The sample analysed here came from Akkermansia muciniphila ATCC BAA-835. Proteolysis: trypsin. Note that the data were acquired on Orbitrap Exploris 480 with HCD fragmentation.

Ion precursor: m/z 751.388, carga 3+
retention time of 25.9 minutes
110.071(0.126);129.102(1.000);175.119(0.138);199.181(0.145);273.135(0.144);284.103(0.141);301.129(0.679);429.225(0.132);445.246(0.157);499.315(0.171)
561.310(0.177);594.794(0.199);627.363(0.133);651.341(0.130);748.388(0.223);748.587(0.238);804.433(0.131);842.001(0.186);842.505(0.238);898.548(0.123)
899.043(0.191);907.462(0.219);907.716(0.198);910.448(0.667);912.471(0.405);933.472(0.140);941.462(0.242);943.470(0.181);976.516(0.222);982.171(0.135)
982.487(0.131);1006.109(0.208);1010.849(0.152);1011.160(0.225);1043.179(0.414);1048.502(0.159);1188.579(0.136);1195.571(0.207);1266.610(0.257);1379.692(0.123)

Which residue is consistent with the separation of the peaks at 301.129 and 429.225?
The separation is 128.096, consistent with lysine (K) at residue mass 128.095.

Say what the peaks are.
{"y1": 175.119, "y6": 561.310, "y9": 804.433, "y10": 933.472, "y11": 1048.502, "y12": 1195.571, "y13": 1266.610, "y14": 1379.692, "y18^2": 912.471, "y19^2": 976.516, "b2": 301.129, "b3": 429.225, "b11-18^2": 651.341, "a2": 273.135, "internal PTFV": 445.246, "immonium H": 110.071}

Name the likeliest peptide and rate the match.
YHKPTFVIAFDESGVGKGSGR
Probability correct: 99%

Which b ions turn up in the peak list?
b2 and b3.

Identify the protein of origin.
Single-stranded-DNA-specific exonuclease RecJ (Amuc_0051, B2ULA8), residues 387 to 407.

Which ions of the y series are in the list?
y1, y6, y9, y10, y11, y12, y13, y14, y18 and y19.